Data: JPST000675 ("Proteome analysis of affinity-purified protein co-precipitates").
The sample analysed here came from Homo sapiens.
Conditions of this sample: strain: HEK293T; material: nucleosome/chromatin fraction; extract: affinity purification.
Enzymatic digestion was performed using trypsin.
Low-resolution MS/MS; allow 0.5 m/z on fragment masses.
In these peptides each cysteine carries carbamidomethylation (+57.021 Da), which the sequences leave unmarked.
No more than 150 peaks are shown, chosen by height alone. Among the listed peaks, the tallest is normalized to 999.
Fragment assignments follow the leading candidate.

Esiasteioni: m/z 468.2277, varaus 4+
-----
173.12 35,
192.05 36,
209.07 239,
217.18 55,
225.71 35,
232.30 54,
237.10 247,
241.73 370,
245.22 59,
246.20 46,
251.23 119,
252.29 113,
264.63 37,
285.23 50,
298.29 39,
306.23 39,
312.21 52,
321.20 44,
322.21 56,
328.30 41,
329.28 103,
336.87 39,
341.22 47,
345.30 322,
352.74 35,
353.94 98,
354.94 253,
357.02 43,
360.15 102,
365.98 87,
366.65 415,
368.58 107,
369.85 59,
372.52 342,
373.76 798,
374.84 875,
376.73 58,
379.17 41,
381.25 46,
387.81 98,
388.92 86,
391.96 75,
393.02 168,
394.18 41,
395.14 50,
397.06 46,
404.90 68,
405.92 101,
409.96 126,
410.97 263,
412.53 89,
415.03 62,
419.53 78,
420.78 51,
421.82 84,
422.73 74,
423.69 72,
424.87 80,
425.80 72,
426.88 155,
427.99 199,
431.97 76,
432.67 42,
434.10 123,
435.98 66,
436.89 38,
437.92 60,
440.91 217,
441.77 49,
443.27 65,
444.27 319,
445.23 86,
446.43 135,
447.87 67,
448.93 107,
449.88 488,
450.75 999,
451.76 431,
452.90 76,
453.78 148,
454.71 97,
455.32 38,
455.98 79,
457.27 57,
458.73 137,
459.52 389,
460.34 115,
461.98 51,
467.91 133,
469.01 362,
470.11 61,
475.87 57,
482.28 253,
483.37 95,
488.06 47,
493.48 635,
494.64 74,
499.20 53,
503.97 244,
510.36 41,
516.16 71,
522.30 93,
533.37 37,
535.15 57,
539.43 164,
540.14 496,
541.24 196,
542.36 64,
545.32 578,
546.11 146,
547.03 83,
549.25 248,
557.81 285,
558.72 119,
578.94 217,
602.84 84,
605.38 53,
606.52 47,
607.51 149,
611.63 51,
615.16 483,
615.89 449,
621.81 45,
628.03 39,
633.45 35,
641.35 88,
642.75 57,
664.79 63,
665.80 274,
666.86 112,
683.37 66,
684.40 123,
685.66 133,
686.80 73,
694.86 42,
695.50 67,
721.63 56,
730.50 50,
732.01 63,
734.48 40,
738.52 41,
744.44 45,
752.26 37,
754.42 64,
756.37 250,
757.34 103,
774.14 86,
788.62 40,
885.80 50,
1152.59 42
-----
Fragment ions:
y3 +LGR	345.30
y4 +H	482.28
y4^2	241.73
y6 +KK	738.52
y7^2 +C	449.88
y8^2 +S	493.48
y9^3 +E	372.52
y10^2 +D	615.16
y11^2 +T	665.80
y11^3	444.27
y13^2 +SE	774.14
y14^3 +S	545.32
b2 +HV	237.10
b5 +SSE	540.14
b6 +T	641.35
b7 +D	756.37
b5-H2O	522.30
a2	209.07
y9^2 or b10-H2O^2	557.81
y4 isotope	483.37
b5 isotope	541.24
b7 isotope	757.34
Call: HVSSETDESCKKHLGR (prob. 0.99)
Precursor error: +1.0 ppm
Explained intensity: 30%
Bonds covered: 10 of 15
Source protein: Regulation of nuclear pre-mRNA domain-containing protein 1A (RPRD1A, Q96P16)
Precursor neutral mass: 1868.882 Da
Residues the ladder does not order: H1-V2, S4-E5, L14-R16